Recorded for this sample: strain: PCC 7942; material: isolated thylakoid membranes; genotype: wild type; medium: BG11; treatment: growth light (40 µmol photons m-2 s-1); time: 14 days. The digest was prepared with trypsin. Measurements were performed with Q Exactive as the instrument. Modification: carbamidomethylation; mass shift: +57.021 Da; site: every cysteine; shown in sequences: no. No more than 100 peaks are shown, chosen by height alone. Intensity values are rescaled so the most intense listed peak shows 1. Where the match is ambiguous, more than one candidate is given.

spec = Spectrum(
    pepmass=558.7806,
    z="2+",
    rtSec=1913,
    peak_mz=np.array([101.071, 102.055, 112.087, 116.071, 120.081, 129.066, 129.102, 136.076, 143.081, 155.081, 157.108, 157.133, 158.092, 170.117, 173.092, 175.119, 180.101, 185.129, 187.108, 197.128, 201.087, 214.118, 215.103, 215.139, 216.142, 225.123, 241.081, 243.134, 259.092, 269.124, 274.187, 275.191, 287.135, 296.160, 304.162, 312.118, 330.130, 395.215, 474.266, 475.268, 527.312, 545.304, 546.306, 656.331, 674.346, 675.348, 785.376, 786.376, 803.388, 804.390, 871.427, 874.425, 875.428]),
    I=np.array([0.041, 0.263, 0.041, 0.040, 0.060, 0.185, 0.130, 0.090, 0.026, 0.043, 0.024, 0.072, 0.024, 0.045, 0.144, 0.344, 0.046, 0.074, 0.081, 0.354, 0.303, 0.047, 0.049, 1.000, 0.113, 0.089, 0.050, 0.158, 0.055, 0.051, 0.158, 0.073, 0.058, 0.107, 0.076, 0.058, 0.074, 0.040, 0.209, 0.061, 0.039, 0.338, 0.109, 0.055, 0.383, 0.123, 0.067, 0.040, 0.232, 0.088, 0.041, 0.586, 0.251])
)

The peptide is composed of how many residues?
Length: 10 residues.

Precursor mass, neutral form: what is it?
1115.547 Da, found by subtracting 1.00728 from the m/z and multiplying the difference by 2.

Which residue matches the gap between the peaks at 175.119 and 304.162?
Here the gap is 129.043, a match for glutamate (E) with its residue mass of 129.043.

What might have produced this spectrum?
EIAEEAGIER, probability 0.99

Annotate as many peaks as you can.
215.14 -> a2, 874.43 -> y8, 674.35 -> y6, 175.12 -> y1, 545.30 -> y5, 201.09 -> AE internal, 102.06 -> a1, 875.43 -> y8 isotope, 803.39 -> y7, 474.27 -> y4, 129.07 -> AG internal, 243.13 -> b2, 173.09 -> AE-CO internal, 675.35 -> y6 isotope, 216.14 -> a2 isotope, 546.31 -> y5 isotope, 296.16 -> b3-H2O, 225.12 -> b2-H2O, 804.39 -> y7 isotope, 304.16 -> y2, 185.13 -> IA internal, 330.13 -> AEE internal, 157.13 -> IA-CO internal, 785.38 -> y7-H2O, 475.27 -> y4 isotope, 287.14 -> y2-NH3, 312.12 -> AEE-H2O internal, 656.33 -> y6-H2O, 259.09 -> EE internal, 241.08 -> EE-H2O internal, 112.09 -> imm R-NH3, 101.07 -> AG-CO internal, 786.38 -> y7-H2O isotope, 158.09 -> y1-NH3, 157.11 -> y1-H2O

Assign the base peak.
For m/z 215.139, the assignment is a2: the first 2 residues (EI), charge 1+, minus CO.